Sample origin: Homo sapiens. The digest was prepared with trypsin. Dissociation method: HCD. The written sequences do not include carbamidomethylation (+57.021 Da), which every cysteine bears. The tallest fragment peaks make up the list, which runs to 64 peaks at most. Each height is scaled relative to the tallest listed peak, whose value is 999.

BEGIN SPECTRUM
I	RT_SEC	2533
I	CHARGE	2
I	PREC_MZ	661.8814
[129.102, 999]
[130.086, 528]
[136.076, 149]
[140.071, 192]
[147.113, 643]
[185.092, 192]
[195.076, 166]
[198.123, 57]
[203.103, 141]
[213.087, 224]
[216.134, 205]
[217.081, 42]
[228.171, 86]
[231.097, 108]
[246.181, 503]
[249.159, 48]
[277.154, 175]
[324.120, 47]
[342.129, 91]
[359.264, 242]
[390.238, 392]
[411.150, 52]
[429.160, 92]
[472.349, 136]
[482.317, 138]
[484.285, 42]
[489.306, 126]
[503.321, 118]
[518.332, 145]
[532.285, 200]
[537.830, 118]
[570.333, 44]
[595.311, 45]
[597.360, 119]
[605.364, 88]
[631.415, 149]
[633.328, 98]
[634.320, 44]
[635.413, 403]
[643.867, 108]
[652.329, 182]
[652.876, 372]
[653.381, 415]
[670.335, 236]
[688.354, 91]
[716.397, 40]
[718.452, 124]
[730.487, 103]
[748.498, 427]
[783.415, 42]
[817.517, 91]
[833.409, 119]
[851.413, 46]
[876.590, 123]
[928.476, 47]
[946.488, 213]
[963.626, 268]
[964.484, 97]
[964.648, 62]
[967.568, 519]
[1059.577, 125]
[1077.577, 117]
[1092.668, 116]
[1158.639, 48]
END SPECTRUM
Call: ETESKIYLLVK
Estimated probability: 0.99
Modified residues: none; Molecular formula: C61H103N13O19; Calculated monoisotopic mass: 1321.7493 Da; Precursor error: -0.8 ppm; Bond coverage: 10 of 10; Source protein: Collectin-11 (COLEC11, Q9BWP8); Protein positions: 148-158; Neutral mass: 1321.748 Da
Marked peaks: 129.10 y1-18; 130.09 y1-17; 136.08 imm. Y; 147.11 y1; 198.12 internal SK-18; 203.10 a2; 213.09 b2-18; 216.13 internal SK; 217.08 internal ES; 228.17 y2-18; 231.10 b2; 246.18 y2; 249.16 internal IY-28; 277.15 internal IY; 342.13 b3-18; 359.26 y3; 390.24 internal IYL; 429.16 b4-18; 472.35 y4; 482.32 y8^2+; 489.31 internal YLLV; 503.32 internal IYLL; 518.33 internal KIYL; 537.83 y9-18^2+; 597.36 y10^2+; 635.41 y5; 652.88 parent-18^2+; 653.38 parent-18^2+ M+1; 670.34 b6-18; 688.35 b6; 748.50 y6; 833.41 b7-18; 851.41 b7; 876.59 y7; 946.49 b8-18; 963.63 y8; 1059.58 b9-18; 1077.58 b9; 1092.67 y9; 1158.64 b10-18